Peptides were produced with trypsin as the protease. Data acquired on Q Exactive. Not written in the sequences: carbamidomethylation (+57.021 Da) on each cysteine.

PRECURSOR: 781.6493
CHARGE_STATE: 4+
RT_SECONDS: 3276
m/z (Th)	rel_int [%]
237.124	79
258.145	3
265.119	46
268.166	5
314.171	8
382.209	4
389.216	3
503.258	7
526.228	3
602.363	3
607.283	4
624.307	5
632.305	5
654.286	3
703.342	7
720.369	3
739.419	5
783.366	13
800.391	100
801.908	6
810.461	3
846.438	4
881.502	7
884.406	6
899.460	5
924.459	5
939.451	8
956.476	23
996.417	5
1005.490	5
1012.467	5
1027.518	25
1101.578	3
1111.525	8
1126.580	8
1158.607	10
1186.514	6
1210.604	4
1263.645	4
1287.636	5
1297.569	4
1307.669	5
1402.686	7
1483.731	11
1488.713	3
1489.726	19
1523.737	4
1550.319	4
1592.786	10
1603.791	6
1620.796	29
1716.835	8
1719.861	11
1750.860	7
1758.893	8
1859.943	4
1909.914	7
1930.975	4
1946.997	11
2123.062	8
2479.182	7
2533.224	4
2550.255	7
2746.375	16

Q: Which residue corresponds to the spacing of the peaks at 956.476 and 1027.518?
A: Delta = 71.042; match: alanine (A) (residue mass 71.037).

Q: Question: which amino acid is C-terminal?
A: K, lysine.

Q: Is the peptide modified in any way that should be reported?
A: Modifications to report: none.

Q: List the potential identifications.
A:
#1 TYLPVANNQLVYAHFEHVAGVPAENNQK | 99%

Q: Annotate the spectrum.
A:
m/z 237.124: a2
m/z 258.145: y2-NH3
m/z 265.119: b2
m/z 268.166: int. PVA
m/z 382.209: int. PVAN
m/z 389.216: y3
m/z 503.258: y4
m/z 526.228: int. PAENN
m/z 624.307: int. PVANNQ
m/z 632.305: y5
m/z 654.286: int. PAENNQ
m/z 703.342: y6
m/z 783.366: y7-NH3
m/z 800.391: y7
m/z 899.460: y8
m/z 939.451: y9-NH3
m/z 956.476: y9
m/z 1005.490: y18^2
m/z 1027.518: y10
m/z 1126.580: y11
m/z 1263.645: y12
m/z 2123.062: y19
m/z 2479.182: y22
m/z 2533.224: y23-NH3
m/z 2550.255: y23
m/z 2746.375: y25
Probably co-isolated: AIEVATGVLSNEGGYAAHASVVAR/3 at m/z 781.41, with b3 314.171, y6 602.363, y7 739.419, y8 810.461, y9 881.502, y11 1101.578, y12 1158.607, y15 1488.713, b17 1603.791